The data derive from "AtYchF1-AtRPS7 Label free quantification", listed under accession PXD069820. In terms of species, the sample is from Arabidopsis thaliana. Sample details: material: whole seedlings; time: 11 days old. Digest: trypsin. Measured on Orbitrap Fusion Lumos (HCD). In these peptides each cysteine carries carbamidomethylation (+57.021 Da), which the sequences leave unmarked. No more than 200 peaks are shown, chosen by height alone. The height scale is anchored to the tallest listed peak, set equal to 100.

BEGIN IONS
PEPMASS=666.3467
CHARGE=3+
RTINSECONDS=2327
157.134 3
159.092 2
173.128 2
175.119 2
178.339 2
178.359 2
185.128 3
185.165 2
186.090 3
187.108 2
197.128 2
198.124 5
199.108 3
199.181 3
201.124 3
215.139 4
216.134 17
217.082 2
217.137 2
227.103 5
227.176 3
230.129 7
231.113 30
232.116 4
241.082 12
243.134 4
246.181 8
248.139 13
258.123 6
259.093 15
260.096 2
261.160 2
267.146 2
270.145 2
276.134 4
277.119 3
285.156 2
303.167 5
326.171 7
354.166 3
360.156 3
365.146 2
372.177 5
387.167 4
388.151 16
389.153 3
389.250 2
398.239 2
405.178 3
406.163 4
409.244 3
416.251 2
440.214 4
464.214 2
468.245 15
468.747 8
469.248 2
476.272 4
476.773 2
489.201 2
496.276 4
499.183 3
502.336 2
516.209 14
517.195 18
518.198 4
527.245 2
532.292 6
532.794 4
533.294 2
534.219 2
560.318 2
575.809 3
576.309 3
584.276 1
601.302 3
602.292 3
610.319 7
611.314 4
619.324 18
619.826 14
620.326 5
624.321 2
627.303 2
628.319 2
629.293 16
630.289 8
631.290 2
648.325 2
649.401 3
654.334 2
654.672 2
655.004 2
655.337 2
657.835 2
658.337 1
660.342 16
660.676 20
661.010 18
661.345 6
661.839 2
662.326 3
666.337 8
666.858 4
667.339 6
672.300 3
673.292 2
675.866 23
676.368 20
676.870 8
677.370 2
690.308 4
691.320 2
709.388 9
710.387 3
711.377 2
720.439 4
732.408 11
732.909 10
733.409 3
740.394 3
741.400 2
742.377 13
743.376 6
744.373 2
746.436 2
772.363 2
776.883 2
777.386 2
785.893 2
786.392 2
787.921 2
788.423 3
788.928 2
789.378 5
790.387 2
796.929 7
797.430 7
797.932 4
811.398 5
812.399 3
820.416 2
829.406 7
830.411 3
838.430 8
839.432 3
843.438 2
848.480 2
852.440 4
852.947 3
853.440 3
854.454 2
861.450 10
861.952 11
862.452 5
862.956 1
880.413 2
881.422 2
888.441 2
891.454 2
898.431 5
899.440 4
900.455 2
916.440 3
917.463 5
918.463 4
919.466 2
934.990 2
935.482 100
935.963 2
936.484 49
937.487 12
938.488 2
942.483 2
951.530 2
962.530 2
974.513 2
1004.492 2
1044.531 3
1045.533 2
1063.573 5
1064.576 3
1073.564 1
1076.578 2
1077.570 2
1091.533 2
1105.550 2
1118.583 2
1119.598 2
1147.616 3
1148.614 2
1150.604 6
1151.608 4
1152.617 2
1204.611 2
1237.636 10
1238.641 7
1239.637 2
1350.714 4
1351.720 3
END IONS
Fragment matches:
m/z 173.128: internal LS-CO
m/z 198.124: internal SK-H2O
m/z 199.108: internal PE-CO
m/z 199.181: internal IL-CO
m/z 201.124: internal LS
m/z 215.139: internal EI-CO
m/z 216.134: internal SK
m/z 217.137: internal SK M+1
m/z 227.103: internal PE
m/z 227.176: internal IL
m/z 241.082: internal EE-H2O
m/z 243.134: internal EI
m/z 246.181: y2
m/z 248.139: a2
m/z 258.123: b2-H2O
m/z 259.093: internal EE
m/z 260.096: internal EE M+1
m/z 276.134: b2
m/z 277.119: internal FE
m/z 285.156: internal SSK-H2O
m/z 303.167: internal SSK
m/z 326.171: internal PEV
m/z 354.166: internal EEI-H2O
m/z 365.146: internal NSY
m/z 372.177: internal EEI
m/z 387.167: b3-H2O
m/z 388.151: b3-NH3
m/z 389.153: b3-NH3 M+1
m/z 405.178: b3
m/z 406.163: internal FEE
m/z 409.244: y3
m/z 416.251: internal LSSK
m/z 440.214: internal PEVN
m/z 464.214: internal VNSY
m/z 468.245: y8 2+
m/z 468.747: y8 2+ M+1
m/z 469.248: y8 2+ M+2
m/z 496.276: y4
m/z 516.209: b4-H2O
m/z 517.195: b4-NH3
m/z 518.198: b4-NH3 M+1
m/z 527.245: internal PEVNS
m/z 532.292: y9 2+
m/z 532.794: y9 2+ M+1
m/z 533.294: y9 2+ M+2
m/z 534.219: b4
m/z 575.809: y10 2+
m/z 576.309: y10 2+ M+1
m/z 610.319: y5
m/z 619.324: y11 2+
m/z 619.826: y11 2+ M+1
m/z 620.326: y11 2+ M+2
m/z 629.293: b5-H2O
m/z 660.342: parent-H2O 3+
m/z 660.676: parent-H2O 3+ M+1
m/z 661.010: parent-H2O 3+ M+2
m/z 661.345: parent-H2O 3+ M+3
m/z 675.866: y12 2+
m/z 676.368: y12 2+ M+1
m/z 676.870: y12 2+ M+2
m/z 677.370: y12 2+ M+3
m/z 690.308: internal PEVNSY
m/z 709.388: y6
m/z 710.387: y6 M+1
m/z 732.408: y13 2+
m/z 732.909: y13 2+ M+1
m/z 733.409: y13 2+ M+2
m/z 742.377: b6-H2O
m/z 743.376: b6-H2O M+1
m/z 744.373: b6-H2O M+2
m/z 785.893: b14-H2O 2+
m/z 786.392: b14-H2O 2+ M+1
m/z 787.921: y14-H2O 2+
m/z 788.423: y14-NH3 2+
m/z 788.928: y14-NH3 2+ M+1
m/z 796.929: y14 2+
m/z 797.430: y14 2+ M+1
m/z 797.932: y14 2+ M+2
m/z 820.416: y7-H2O
m/z 829.406: b7-H2O
m/z 830.411: b7-H2O M+1
m/z 838.430: y7
m/z 839.432: y7 M+1
m/z 852.440: y15-H2O 2+
m/z 852.947: y15-H2O 2+ M+1
m/z 861.450: y15 2+
m/z 861.952: y15 2+ M+1
m/z 862.452: y15 2+ M+2
m/z 862.956: y15 2+ M+3
m/z 916.440: b8-H2O
m/z 917.463: y8-H2O
m/z 918.463: y8-H2O M+1
m/z 919.466: y8-H2O M+2
m/z 934.990: y16 2+
m/z 935.482: y8
m/z 936.484: y8 M+1
m/z 937.487: y8 M+2
m/z 938.488: y8 M+3
m/z 1044.531: b9-H2O
m/z 1045.533: b9-H2O M+1
m/z 1063.573: y9
m/z 1064.576: y9 M+1
m/z 1150.604: y10
m/z 1151.608: y10 M+1
m/z 1152.617: y10 M+2
m/z 1237.636: y11
m/z 1238.641: y11 M+1
m/z 1239.637: y11 M+2
m/z 1350.714: y12
m/z 1351.720: y12 M+1
Candidate peptides:
1. QFEEILSSKPEVNSYVK (prob. 0.99)
Modifications: none | Formula: C90H141N21O30 | Monoisotopic mass: 1996.0153 Da | Intensity explained: 76% | Backbone bonds with an ion: 15 of 16 | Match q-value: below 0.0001 | Measured neutral mass: 1996.018 Da